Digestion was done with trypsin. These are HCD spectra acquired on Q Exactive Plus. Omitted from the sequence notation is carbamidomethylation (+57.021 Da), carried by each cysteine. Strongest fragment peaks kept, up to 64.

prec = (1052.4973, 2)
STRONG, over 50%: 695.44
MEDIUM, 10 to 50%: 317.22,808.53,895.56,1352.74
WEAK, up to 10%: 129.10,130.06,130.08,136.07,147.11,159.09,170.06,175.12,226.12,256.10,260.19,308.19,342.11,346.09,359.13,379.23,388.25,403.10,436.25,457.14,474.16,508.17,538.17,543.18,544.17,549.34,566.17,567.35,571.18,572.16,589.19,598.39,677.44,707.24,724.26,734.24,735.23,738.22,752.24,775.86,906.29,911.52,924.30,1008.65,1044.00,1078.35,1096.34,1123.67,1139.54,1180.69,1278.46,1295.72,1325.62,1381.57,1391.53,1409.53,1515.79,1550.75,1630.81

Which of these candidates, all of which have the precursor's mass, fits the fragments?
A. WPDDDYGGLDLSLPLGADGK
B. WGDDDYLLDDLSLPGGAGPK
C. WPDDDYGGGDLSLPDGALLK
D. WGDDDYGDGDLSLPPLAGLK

D

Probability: 0.99
Fragment ions:
ion	m/z
y2	260.19
y3	317.22
y4	388.25
y6	598.39
y7	695.44
y8	808.53
y9	895.56
y10	1008.65
y11	1123.67
y12	1180.69
y13	1295.72
y14	1352.74
y15	1515.79
y16	1630.81
b3	359.13
b4	474.16
b5	589.19
b6	752.24
b8	924.30
b10	1096.34
b13	1409.53
b5-H2O	571.18
b6-H2O	734.24
b8-H2O	906.29
b12-H2O	1278.46
b13-H2O	1391.53
a6	724.26
internal-DDD	346.09
internal-PPLA	379.23
internal-PPLAGL	549.34
imm. Y	136.07